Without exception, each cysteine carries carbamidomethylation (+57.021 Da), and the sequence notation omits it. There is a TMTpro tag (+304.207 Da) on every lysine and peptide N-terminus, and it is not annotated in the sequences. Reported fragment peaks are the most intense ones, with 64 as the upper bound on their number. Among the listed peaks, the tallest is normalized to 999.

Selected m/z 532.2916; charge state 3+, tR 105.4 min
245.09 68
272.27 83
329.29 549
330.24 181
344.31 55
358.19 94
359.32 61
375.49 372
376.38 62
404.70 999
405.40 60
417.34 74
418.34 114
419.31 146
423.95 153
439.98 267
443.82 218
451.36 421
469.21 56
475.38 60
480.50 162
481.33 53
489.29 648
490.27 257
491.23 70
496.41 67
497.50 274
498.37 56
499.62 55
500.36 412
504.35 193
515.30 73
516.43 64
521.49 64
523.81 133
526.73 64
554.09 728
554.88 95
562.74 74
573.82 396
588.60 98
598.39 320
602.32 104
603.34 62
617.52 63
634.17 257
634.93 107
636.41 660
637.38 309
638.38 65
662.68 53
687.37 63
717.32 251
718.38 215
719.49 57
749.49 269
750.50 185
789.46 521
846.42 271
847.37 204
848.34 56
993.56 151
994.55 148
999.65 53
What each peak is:
  272.27 y2
  329.29 y3
  602.32 y5
  717.32 y6
  846.42 y7
  423.95 y7^2+
  480.50 y8^2+
  418.34 b1
  636.41 b3
  749.49 b4
  439.98 b5^2+
  993.56 b6
  497.50 b6^2+
  634.17 b8^2+
  489.29 b2 or y4
  554.09 b7^2+ or y9^2+
  637.38 b3 M+1
Match: LAFIEDLCGPR [very high]
Modifications: only the fixed ones
Molecular formula: C65[13C]7H116N16[15N]2O20S
Calculated mass: 1593.8510 Da
Share of listed intensity explained: 42%
Cleavages seen: 7 of 10
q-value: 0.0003
From protein: Extracellular matrix protein 1 (Ecm1, Q62894)
Residues: 488-498
Protein's organism: Rattus norvegicus

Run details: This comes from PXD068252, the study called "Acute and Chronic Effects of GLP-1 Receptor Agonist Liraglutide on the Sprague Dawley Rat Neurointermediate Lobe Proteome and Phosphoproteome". The sample under study is from Rattus norvegicus. Digestion enzyme: trypsin. Peptides were fragmented with CID and the spectra were recorded on Orbitrap Fusion Lumos. Fragment tolerance: 0.5 m/z.